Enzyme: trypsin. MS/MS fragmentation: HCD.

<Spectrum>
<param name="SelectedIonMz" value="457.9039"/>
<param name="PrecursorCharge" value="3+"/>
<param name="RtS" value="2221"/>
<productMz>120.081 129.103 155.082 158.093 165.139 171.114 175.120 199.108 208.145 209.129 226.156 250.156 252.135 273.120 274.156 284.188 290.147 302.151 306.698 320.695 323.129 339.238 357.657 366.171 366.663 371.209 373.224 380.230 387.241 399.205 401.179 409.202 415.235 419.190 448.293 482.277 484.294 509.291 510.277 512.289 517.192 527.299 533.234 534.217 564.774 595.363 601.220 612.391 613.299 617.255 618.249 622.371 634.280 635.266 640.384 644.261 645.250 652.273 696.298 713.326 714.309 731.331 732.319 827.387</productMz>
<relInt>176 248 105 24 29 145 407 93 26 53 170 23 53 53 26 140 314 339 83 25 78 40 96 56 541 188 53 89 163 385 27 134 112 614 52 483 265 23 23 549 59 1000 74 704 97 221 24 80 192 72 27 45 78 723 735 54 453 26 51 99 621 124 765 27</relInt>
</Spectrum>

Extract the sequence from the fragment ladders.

The precursor ion (m/z 457.9039, charge 3+) has a neutral mass of 1370.690 Da.

y ladder (C-terminus first), start = water + proton (19.018):
y1 175.120: +156.102 = R
y2 290.147: +115.027 = D
y3 419.190: +129.043 = E
y4 534.217: +115.027 = maybe D
y5 635.266: +101.049 = T
y6 732.319: +97.053 = P
MH+ exceeds the last y ion by 639.38, corresponding to an unread stretch

b ions in order from the N-terminus, measured from a proton (1.007):
b2 226.156: +225.149 = maybe K + P; order not shown
b4 380.230: +154.074 = maybe G + P; order not shown
b5 527.299: +147.069 = F
b6 640.384: +113.085 = L/I

These singly charged ions give only part of the sequence: <gap 225.149><gap 154.074>FLPT<gap 115.027>EDR. I and L are not distinguished.

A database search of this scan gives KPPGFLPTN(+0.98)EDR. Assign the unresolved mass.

KP weighs 225.148, for the gap of 225.149.
PG weighs 154.074, for the gap of 154.074.
N(+0.98) weighs 115.027, for the gap of 115.027.
Peptide mass: 1370.683 Da (calculated).

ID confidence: very high
Annotation: F immonium = 120.081 | internal-PG = 155.082 | y1-NH3 = 158.093 | internal-PT-CO = 171.114 | y1 = 175.120 | internal-PT = 199.108 | b2-H2O = 208.145 | b2-NH3 = 209.129 | b2 = 226.156 | internal-PPG = 252.135 | y2-NH3 = 273.120 | y2 = 290.147 | internal-PGF = 302.151 | b6²⁺ = 320.695 | y6-H2O²⁺ = 357.657 | y6²⁺ = 366.663 | b4 = 380.230 | internal-PPGF = 399.205 | y3-H2O = 401.179 | internal-PGFL = 415.235 | y3 = 419.190 | b5-H2O = 509.291 | b5-NH3 = 510.277 | internal-PPGFL = 512.289 | y4-NH3 = 517.192 | b5 = 527.299 | y4 = 534.217 | y10-H2O²⁺ = 564.774 | a6 = 612.391 | y11-H2O²⁺ = 613.299 | y5-H2O = 617.255 | b6-H2O = 622.371 | y5 = 635.266 | b6 = 640.384 | y6-H2O = 714.309 | y6 = 732.319 | y7-H2O = 827.387